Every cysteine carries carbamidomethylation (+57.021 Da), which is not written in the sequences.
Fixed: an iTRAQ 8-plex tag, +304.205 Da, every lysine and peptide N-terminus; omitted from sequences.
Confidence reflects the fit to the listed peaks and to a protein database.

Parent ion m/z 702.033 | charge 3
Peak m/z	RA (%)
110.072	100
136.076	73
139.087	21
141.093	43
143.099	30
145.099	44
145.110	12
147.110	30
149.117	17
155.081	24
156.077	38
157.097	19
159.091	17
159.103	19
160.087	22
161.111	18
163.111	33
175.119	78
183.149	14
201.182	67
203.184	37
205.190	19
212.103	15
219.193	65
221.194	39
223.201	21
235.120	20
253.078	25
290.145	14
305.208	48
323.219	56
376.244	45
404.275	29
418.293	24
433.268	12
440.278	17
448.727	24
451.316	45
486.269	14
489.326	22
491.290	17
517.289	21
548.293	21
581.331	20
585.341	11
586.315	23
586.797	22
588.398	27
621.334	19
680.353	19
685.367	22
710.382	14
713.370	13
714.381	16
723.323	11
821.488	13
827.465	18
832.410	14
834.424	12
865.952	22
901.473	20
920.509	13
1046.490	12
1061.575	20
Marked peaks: [(110.072, "imm(H)"), (175.119, "y1+"), (235.120, "y4-NH3++"), (290.145, "y2+"), (433.268, "b1+"), (448.727, "b5++"), (486.269, "y4+"), (548.293, "b2+"), (585.341, "y5+"), (685.367, "b3+"), (710.382, "y12++"), (714.381, "y6+"), (827.465, "y7+"), (1061.575, "y9+")]
Match: QDHPNFPHLEVPVDR [99%]
Modified residues: only the fixed ones; Molecular formula: C87[13C]7H142N27[15N]O27; Calculated monoisotopic mass: 2103.0804 Da; Species: Penaeus vannamei; Observed mass: 2103.077 Da

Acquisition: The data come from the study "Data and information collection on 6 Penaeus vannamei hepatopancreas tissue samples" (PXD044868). Derived from Penaeus vannamei. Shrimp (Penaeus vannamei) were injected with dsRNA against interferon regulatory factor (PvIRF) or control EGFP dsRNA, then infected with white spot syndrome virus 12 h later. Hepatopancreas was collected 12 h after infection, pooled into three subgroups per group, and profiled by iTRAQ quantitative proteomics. Conditions of this sample: material: hepatopancreas; treatment: white spot syndrome virus infection; time: 12 h post infection. The peptides result from digestion with trypsin. Data acquired on Q Exactive HF.